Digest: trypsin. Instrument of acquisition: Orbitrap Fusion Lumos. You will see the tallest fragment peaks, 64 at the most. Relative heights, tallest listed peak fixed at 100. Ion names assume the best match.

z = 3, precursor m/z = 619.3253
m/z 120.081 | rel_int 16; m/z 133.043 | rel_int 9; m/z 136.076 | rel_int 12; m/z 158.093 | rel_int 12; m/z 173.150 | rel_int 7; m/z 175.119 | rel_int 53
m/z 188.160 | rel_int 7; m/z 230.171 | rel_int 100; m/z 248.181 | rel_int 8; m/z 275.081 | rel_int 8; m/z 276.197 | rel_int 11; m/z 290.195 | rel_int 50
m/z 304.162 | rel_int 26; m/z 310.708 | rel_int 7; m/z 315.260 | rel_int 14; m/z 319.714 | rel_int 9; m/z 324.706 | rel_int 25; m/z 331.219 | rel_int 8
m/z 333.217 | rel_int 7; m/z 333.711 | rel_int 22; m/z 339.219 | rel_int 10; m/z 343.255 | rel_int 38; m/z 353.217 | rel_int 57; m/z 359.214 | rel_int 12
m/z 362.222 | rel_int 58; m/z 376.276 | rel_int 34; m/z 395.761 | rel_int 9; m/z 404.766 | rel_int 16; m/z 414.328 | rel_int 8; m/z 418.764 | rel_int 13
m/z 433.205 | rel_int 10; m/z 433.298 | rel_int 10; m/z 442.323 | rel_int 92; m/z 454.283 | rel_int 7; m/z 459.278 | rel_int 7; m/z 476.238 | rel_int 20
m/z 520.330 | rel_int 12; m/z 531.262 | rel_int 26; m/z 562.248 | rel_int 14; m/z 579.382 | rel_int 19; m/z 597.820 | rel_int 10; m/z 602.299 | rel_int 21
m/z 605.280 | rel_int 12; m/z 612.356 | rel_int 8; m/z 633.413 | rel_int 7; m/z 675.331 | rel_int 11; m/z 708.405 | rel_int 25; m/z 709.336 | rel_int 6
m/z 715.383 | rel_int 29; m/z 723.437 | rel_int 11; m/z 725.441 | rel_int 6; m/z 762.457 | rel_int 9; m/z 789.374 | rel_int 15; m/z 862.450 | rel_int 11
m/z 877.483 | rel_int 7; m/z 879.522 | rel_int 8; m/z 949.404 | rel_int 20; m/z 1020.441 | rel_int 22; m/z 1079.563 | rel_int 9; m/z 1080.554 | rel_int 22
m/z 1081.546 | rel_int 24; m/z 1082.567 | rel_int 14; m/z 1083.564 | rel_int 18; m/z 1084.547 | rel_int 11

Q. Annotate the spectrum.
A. 133.043 = immonium C(cam), 158.093 = y1-NH3, 175.119 = y1, 230.171 = tag ion, 275.081 = int(C[+57.0215]N), 290.195 = b3 2+, 304.162 = y2, 315.260 = a1, 324.706 = b4-H2O 2+, 333.711 = b4 2+, 343.255 = b1, 353.217 = b5-H2O 2+, 362.222 = b5 2+, 414.328 = a2, 418.764 = b6 2+, 433.205 = y3, 442.323 = b2, 454.283 = b7 2+, 562.248 = y4, 579.382 = b3, 675.331 = y5, 723.437 = b5, 789.374 = y6, 949.404 = y7, 1020.441 = y8

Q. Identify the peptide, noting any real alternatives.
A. [+229.1629]-IVHSGLAC[+57.0215]NIEEER
Assignment confidence: 99%

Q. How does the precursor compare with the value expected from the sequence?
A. The mass error is +4.3 ppm, as the calculated m/z is 619.3226.